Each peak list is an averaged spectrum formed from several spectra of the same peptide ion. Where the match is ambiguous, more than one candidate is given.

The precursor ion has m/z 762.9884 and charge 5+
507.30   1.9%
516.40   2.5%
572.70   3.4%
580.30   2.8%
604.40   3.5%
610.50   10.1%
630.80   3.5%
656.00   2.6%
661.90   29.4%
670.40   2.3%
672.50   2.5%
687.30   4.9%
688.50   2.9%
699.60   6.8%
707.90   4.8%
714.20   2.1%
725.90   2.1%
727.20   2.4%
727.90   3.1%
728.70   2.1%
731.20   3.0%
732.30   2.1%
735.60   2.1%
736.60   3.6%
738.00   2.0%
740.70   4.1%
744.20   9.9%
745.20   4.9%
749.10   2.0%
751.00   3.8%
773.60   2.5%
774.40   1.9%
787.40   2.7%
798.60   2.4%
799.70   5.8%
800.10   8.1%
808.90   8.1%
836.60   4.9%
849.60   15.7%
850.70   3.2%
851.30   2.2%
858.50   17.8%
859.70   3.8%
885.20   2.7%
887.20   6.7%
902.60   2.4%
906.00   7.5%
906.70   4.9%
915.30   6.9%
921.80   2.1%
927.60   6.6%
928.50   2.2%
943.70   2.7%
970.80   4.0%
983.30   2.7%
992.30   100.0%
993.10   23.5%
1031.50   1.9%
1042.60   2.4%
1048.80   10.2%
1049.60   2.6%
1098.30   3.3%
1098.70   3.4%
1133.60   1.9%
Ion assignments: y18^2 (992.30), y18^3 (661.90), b18^2 (858.50), b18-H2O^2 (849.60), y19^2 (1048.80), b17^2 (808.90), b7 (687.30), y7 (787.40), b11 (1031.50)
Best match: KGDATDVSGAEQTDVAAVLPITQEAVEEAKPITEEAK
Chance of being right: 99%
Could also be: n/a
Monoisotopic mass: 3809.9058 Da; Share of listed intensity explained: 46%; Bond coverage: 6 of 36; Source protein: Large ribosomal subunit protein eL13 (rpl13, O74175); Protein positions: 135-171; Residues the ladder does not order: K1-V7, S8-E11, Q12-A17, P20-K30, P31-K37

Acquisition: Sample organism: Schizosaccharomyces pombe. The peptide ions were fragmented by CID. MS2 resolution: low (0.5 m/z tolerance).